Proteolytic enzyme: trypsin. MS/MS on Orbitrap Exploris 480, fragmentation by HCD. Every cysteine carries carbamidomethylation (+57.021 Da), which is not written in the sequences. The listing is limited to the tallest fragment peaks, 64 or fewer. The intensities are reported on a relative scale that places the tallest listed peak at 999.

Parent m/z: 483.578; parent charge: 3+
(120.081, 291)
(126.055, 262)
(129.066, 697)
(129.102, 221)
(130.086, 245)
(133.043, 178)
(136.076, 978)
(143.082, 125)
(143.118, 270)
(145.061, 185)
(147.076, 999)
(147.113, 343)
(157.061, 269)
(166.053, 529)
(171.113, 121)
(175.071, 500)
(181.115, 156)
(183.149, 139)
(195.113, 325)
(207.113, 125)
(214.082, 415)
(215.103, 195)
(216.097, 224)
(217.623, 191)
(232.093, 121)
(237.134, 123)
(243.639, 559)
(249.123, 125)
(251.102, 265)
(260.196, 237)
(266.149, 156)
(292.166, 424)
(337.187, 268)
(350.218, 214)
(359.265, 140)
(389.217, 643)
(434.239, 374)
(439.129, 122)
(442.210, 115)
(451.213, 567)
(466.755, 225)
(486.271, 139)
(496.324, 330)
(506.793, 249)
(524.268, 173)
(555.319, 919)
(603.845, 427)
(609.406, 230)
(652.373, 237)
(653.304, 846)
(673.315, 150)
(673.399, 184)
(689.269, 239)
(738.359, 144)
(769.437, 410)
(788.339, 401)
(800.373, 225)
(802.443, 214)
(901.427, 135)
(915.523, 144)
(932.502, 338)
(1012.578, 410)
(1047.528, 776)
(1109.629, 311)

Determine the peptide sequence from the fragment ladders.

Precursor m/z 483.578 at 3+ works out to 1447.712 Da neutral mass.

y series | from C-terminus | start H2O + H+ (19.018):
y1 147.113: +128.095 = K
y2 260.196: +113.083 = L/I
y3 359.265: +99.069 = V
y4 496.324: +137.059 = H
y5 609.406: +113.082 = L/I
y6 769.437: +160.031 = C(+57.02)
y7 932.502: +163.065 = Y
y8 1047.528: +115.026 = D
From the final y ion to the whole peptide (MH+): 401.19 = an unresolved gap

b ladder as read from the N-terminus, with a proton (1.007) as the base:
b2 175.071: +174.064 = possibly S + S
b3 232.093: +57.022 = G

The complement of y 1047.528 lies 170.11 from b 232.093: a gap that could be A + V, or G + L/I

Result: [gap 174.064]G[gap 170.11]DYCLHVLK, incomplete where a mass is shown. L is written for L/I.

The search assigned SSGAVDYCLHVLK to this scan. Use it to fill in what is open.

SS accounts for the 174.064 gap (calc. 174.064).
AV accounts for the 170.11 gap (calc. 170.106).
Total: 1447.713 Da calculated, 1447.712 Da from the precursor.

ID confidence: confident
What each peak is:
| m/z | ion |
|---|---|
| 129.102 | y1-H2O |
| 130.086 | y1-NH3 |
| 133.043 | imm. C(cam) |
| 136.076 | imm. Y |
| 147.076 | a2 |
| 147.113 | y1 |
| 157.061 | b2-H2O |
| 175.071 | b2 |
| 214.082 | b3-H2O |
| 216.097 | SGA internal |
| 232.093 | b3 |
| 260.196 | y2 |
| 350.218 | LHV internal |
| 359.265 | y3 |
| 439.129 | DYC internal |
| 466.755 | y7^2 |
| 496.324 | y4 |
| 524.268 | y8^2 |
| 609.406 | y5 |
| 769.437 | y6 |
| 932.502 | y7 |
| 1047.528 | y8 |